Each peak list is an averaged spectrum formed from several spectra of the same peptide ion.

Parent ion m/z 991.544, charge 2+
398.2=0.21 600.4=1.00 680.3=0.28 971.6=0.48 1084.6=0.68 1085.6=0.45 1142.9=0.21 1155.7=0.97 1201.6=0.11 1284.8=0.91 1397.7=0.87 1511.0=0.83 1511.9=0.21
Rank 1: TVN(+0.98)GVILEALEEIPVAGTR
How sure: fairly high
Modifications: deamidation on N3
Formula: C87H148N22O30
Matched intensity: 93%
Cleavages seen: 7 of 18
Protein: UPF0053 inner membrane protein YfjD (yfjD, P37908)
Protein positions: 375-393
Organism: Escherichia coli
Order not fixed by the main ion series: T1-V5, E11-I13, P14-R19
Fragment matches:
  600.4 y6
  680.3 b7-H2O
  971.6 y9
  1084.6 y10
  1085.6 y10 isotope
  1155.7 y11
  1284.8 y12
  1397.7 y13
  1511.0 y14
  1511.9 y14 isotope

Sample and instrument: The sample under study is from Escherichia coli. MS/MS fragmentation: HCD. Fragment tolerance: 0.5 m/z.